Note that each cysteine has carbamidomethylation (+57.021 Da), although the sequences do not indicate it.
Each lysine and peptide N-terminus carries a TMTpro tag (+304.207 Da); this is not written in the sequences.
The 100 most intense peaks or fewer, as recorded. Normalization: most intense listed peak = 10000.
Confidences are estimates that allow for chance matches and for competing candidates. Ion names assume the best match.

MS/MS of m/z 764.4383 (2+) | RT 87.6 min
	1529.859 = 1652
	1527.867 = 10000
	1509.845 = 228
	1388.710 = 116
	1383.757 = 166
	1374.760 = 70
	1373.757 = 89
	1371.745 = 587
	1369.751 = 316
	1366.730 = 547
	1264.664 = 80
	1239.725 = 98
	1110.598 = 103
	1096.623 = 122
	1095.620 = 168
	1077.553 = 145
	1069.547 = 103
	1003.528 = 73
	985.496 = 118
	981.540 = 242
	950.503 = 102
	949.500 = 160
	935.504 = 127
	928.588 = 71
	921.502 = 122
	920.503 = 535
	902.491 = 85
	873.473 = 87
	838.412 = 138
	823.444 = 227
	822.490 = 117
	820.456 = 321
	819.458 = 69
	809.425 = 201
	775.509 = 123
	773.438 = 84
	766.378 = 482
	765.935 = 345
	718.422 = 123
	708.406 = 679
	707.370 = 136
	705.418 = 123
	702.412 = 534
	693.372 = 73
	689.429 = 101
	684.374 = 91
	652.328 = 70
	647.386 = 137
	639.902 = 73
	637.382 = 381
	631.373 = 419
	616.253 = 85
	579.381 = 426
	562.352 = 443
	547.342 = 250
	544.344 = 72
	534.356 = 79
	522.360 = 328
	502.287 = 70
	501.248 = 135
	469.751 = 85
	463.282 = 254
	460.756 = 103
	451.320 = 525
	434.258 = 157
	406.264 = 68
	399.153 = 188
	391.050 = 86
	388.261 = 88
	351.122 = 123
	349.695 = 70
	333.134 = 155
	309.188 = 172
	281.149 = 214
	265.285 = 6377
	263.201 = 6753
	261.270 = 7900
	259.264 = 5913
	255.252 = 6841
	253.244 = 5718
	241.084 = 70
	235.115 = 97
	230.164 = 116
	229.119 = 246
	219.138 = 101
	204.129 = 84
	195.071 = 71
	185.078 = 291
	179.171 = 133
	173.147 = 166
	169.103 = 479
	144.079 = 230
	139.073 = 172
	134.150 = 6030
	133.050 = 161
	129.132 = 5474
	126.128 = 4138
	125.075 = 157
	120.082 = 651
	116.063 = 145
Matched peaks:
  451.320 y_1 +K
  579.381 y_2 +Q
  981.540 y_5 +CLE
  434.258 b_1 +E
  547.342 b_2 +I
  707.370 b_3 +C
  820.456 b_4 +L
  949.500 b_5 +E
  1077.553 b_6 +Q
  562.352 y_2-NH3
  406.264 a_1
  921.502 a_5
  1527.867 precursor
  126.128 reporter
  129.132 reporter
  134.150 reporter
  950.503 b_5 isotope
Peptide call: EICLEQK
Estimated confidence: high, 90%
Alternatives: none
Elemental formula: C54[13C]14H116N12[15N]4O20S; Mass error: -0.2 ppm; Intensity explained: 34%; Bond coverage: 6 of 6; Neutral mass: 1526.862 Da; Order not fixed by the main ion series: none

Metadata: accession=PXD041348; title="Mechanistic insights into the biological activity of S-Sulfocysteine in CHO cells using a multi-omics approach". The analysed material came from Cricetulus griseus. Sample details: run type: fraction series; strain: CHO-K1 GS; material: cells; extract: tryptic peptides, high pH reversed-phase fraction; fraction: fraction 2. The protease used was trypsin. These spectra were measured on timsTOF Pro.